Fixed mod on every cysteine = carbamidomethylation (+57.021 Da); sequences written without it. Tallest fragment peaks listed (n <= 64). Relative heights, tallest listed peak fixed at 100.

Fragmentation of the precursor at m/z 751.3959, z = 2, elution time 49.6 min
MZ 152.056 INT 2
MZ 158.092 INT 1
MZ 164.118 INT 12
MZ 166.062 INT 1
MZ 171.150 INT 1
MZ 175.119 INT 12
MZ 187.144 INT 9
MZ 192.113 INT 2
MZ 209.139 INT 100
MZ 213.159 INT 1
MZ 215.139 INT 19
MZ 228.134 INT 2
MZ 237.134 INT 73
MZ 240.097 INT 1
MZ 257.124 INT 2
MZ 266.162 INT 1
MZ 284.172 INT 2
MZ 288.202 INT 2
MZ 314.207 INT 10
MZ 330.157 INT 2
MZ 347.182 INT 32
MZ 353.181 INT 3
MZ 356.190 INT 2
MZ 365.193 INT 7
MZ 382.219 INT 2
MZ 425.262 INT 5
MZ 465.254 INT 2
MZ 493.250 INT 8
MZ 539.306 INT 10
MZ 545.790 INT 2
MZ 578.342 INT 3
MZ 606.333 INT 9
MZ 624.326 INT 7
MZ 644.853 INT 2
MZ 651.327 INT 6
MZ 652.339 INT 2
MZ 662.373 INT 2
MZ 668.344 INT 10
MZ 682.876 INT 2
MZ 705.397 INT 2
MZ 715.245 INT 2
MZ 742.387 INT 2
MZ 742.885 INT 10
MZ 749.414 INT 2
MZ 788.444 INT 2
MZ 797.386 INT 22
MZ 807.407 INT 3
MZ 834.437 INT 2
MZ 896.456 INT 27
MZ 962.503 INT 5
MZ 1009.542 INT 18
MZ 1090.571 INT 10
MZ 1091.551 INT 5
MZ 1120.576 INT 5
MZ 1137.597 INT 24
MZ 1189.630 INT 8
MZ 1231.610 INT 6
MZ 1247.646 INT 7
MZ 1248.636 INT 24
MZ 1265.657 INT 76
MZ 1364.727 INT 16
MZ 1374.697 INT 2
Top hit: HVQQLVEENHLR [very strong]
Precursor error: -1.6 ppm
Intensity explained: 81%
Backbone bonds with an ion: 11 of 11
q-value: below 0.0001
From protein: Isocitrate dehydrogenase [NADP] (icd, Q5LKR6)
Protein's organism: Ruegeria pomeroyi
Residues the ladder does not order: none
Ions assigned:
m/z 158.092: y(1)-NH3
m/z 175.119: y(1)
m/z 209.139: a(2)
m/z 213.159: internal LV
m/z 228.134: internal VQ
m/z 237.134: b(2)
m/z 257.124: internal QQ
m/z 288.202: y(2)
m/z 347.182: b(3)-H2O
m/z 356.190: internal VQQ
m/z 365.193: b(3)
m/z 425.262: y(3)
m/z 465.254: a(4)
m/z 493.250: b(4)
m/z 539.306: y(4)
m/z 578.342: a(5)
m/z 606.333: b(5)
m/z 624.326: y(10)-H2O++
m/z 651.327: y(5)-NH3
m/z 668.344: y(5)
m/z 705.397: b(6)
m/z 742.387: prec-H2O++
m/z 742.885: prec-NH3++
m/z 797.386: y(6)
m/z 834.437: b(7)
m/z 896.456: y(7)
m/z 1009.542: y(8)
m/z 1120.576: y(9)-NH3
m/z 1137.597: y(9)
m/z 1247.646: y(10)-H2O
m/z 1248.636: y(10)-NH3
m/z 1265.657: y(10)
m/z 1364.727: y(11)

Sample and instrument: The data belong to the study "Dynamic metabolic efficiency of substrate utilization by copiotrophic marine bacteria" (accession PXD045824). Species in the dataset: Alteromonas macleodii and Ruegeria pomeroyi DSS-3. Conditions of this sample: strain: DSS-3; material: cells; medium: acetate. The digesting enzyme was trypsin. The data come from Orbitrap Fusion.